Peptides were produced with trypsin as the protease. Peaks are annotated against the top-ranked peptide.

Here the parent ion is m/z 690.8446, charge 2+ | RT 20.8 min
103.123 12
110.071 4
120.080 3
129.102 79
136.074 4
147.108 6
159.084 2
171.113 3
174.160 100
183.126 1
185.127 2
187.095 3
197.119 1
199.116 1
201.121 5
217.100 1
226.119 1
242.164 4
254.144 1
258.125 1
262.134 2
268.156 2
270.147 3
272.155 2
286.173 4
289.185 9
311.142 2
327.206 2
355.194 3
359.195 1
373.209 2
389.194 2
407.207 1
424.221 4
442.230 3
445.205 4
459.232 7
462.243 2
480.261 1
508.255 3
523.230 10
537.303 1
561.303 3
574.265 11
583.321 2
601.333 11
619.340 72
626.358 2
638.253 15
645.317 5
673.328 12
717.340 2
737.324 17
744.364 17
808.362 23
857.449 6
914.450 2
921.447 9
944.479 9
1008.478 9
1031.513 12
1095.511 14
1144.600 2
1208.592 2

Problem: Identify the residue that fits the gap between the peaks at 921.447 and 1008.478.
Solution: gap=87.031; residue=serine (S); residue mass=87.032

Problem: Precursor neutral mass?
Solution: The m/z less the proton mass (1.00728), all multiplied by 2, is 1379.675 Da.

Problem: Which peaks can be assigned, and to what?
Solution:
523.230: y5
638.253: y6 +D
737.324: y7 +V
808.362: y8 +A
921.447: y9 +L
1008.478: y10 +S
1095.511: y11 +S
1208.592: y12 +L
286.173: b3 +TAL
373.209: b4 +S
459.232: y5-CH4SO
673.328: y7-CH4SO
744.364: y8-CH4SO
857.449: y9-CH4SO
944.479: y10-CH4SO
1031.513: y11-CH4SO
1144.600: y12-CH4SO
355.194: b4-H2O
442.230: b5-H2O
359.195: internal ALSS

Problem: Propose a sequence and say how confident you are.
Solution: TALSSLAVDGGM[Oxidation]SR (confident)